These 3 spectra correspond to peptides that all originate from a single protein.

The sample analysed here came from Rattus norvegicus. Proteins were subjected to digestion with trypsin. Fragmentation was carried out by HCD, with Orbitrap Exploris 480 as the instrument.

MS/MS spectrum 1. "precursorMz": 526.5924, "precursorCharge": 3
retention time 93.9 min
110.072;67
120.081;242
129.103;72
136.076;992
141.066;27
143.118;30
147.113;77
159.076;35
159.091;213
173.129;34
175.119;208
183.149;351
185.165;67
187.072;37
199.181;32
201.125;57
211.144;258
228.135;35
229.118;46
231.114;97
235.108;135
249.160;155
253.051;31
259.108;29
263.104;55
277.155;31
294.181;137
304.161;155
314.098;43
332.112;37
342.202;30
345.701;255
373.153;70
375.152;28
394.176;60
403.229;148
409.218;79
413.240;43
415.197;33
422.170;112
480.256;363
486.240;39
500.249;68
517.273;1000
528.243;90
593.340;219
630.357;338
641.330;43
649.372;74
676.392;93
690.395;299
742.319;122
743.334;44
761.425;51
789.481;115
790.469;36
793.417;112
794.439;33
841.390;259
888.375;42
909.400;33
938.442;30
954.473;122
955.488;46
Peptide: ADWLDSEAPLAAYR
Assignment confidence: very high, 99%
Labelled peaks:
110.072;67 "?"
120.081;242 "?"
129.103;72 "?"
136.076;992 "imm(Y)"
141.066;27 "?"
143.118;30 "?"
147.113;77 "?"
159.076;35 "a2"
159.091;213 "imm(W)"
173.129;34 "?"
175.119;208 "y1"
183.149;351 "?"
185.165;67 "?"
187.072;37 "b2"
199.181;32 "?"
201.125;57 "?"
211.144;258 "?"
228.135;35 "?"
229.118;46 "?"
231.114;97 "?"
235.108;135 "?"
249.160;155 "?"
253.051;31 "?"
259.108;29 "?"
263.104;55 "?"
277.155;31 "?"
294.181;137 "?"
304.161;155 "?"
314.098;43 "int DSE-18"
332.112;37 "int DSE"
342.202;30 "?"
345.701;255 "y6(2+)"
373.153;70 "b3"
375.152;28 "?"
394.176;60 "?"
403.229;148 "?"
409.218;79 "y3"
413.240;43 "?"
415.197;33 "int DWL"
422.170;112 "?"
480.256;363 "y4"
486.240;39 "b4"
500.249;68 "?"
517.273;1000 "?"
528.243;90 "?"
593.340;219 "y5"
630.357;338 "?"
641.330;43 "?"
649.372;74 "?"
676.392;93 "?"
690.395;299 "y6"
742.319;122 "?"
743.334;44 "?"
761.425;51 "y7"
789.481;115 "?"
790.469;36 "?"
793.417;112 "?"
794.439;33 "?"
841.390;259 "?"
888.375;42 "b8"
909.400;33 "?"
938.442;30 "?"
954.473;122 "?"
955.488;46 "?"

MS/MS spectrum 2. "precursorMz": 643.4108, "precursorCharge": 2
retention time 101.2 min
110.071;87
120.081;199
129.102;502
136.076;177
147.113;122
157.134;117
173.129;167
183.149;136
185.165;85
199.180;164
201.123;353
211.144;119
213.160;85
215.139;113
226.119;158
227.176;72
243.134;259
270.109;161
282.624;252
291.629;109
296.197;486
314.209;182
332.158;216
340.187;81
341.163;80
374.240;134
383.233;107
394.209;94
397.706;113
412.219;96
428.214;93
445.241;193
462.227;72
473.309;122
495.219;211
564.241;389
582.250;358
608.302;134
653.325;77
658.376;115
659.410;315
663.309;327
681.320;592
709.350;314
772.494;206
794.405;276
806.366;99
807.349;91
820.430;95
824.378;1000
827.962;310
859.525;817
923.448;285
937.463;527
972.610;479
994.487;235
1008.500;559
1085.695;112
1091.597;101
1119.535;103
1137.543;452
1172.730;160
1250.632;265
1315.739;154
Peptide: ISIISISVVNLK
Assignment confidence: very high, 99%
Labelled peaks:
110.071;87 "?"
120.081;199 "?"
129.102;502 "y1-18"
136.076;177 "?"
147.113;122 "y1"
157.134;117 "?"
173.129;167 "a2"
183.149;136 "?"
185.165;85 "?"
199.180;164 "?"
201.123;353 "b2"
211.144;119 "?"
213.160;85 "?"
215.139;113 "?"
226.119;158 "?"
227.176;72 "?"
243.134;259 "?"
270.109;161 "?"
282.624;252 "?"
291.629;109 "?"
296.197;486 "b3-18"
314.209;182 "b3"
332.158;216 "?"
340.187;81 "?"
341.163;80 "?"
374.240;134 "y3"
383.233;107 "?"
394.209;94 "?"
397.706;113 "?"
412.219;96 "?"
428.214;93 "?"
445.241;193 "?"
462.227;72 "?"
473.309;122 "y4"
495.219;211 "?"
564.241;389 "?"
582.250;358 "?"
608.302;134 "?"
653.325;77 "?"
658.376;115 "?"
659.410;315 "y6"
663.309;327 "?"
681.320;592 "?"
709.350;314 "?"
772.494;206 "y7"
794.405;276 "?"
806.366;99 "?"
807.349;91 "?"
820.430;95 "?"
824.378;1000 "?"
827.962;310 "?"
859.525;817 "y8"
923.448;285 "?"
937.463;527 "?"
972.610;479 "y9"
994.487;235 "?"
1008.500;559 "?"
1085.695;112 "y10"
1091.597;101 "?"
1119.535;103 "?"
1137.543;452 "?"
1172.730;160 "y11"
1250.632;265 "?"
1315.739;154 "?"

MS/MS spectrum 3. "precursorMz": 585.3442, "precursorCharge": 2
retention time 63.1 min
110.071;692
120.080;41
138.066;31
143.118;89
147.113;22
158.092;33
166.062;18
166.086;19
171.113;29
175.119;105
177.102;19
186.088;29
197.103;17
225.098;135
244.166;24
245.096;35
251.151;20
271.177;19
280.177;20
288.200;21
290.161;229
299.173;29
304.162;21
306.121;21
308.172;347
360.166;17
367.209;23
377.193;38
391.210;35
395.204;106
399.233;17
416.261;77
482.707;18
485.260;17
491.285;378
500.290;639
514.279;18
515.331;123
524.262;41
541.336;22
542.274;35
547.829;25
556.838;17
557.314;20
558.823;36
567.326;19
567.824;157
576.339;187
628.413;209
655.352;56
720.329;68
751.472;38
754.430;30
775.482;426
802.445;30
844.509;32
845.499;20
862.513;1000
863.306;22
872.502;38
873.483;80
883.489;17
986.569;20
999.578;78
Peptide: GLHSFLVQIR
Assignment confidence: very high, 99%
Labelled peaks:
110.071;692 "imm(H)"
120.080;41 "imm(F)"
138.066;31 "?"
143.118;89 "a2"
147.113;22 "?"
158.092;33 "y1-17"
166.062;18 "?"
166.086;19 "?"
171.113;29 "b2"
175.119;105 "y1"
177.102;19 "?"
186.088;29 "?"
197.103;17 "int HS-28"
225.098;135 "int HS"
244.166;24 "?"
245.096;35 "?"
251.151;20 "int LH"
271.177;19 "y2-17"
280.177;20 "a3"
288.200;21 "y2"
290.161;229 "b3-18"
299.173;29 "?"
304.162;21 "?"
306.121;21 "?"
308.172;347 "b3"
360.166;17 "?"
367.209;23 "a4"
377.193;38 "b4-18"
391.210;35 "?"
395.204;106 "b4"
399.233;17 "y3-17"
416.261;77 "y3"
482.707;18 "?"
485.260;17 "?"
491.285;378 "y8-18(2+)"
500.290;639 "y8(2+)"
514.279;18 "a5"
515.331;123 "y4"
524.262;41 "b5-18"
541.336;22 "?"
542.274;35 "b5"
547.829;25 "y9-18(2+)"
556.838;17 "y9(2+)"
557.314;20 "?"
558.823;36 "?"
567.326;19 "?"
567.824;157 "?"
576.339;187 "p-18(2+)"
628.413;209 "y5"
655.352;56 "b6"
720.329;68 "?"
751.472;38 "?"
754.430;30 "b7"
775.482;426 "y6"
802.445;30 "?"
844.509;32 "y7-18"
845.499;20 "?"
862.513;1000 "y7"
863.306;22 "?"
872.502;38 "?"
873.483;80 "?"
883.489;17 "?"
986.569;20 "?"
999.578;78 "y8"

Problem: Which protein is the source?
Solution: Peroxisomal acyl-coenzyme A oxidase 3 (Acox3, Q63448).

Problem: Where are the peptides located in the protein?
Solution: GLHSFLVQIR (222-231), ISIISISVVNLK (309-320), ADWLDSEAPLAAYR (506-519).

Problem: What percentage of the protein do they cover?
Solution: Coverage 5% (36/700 residues).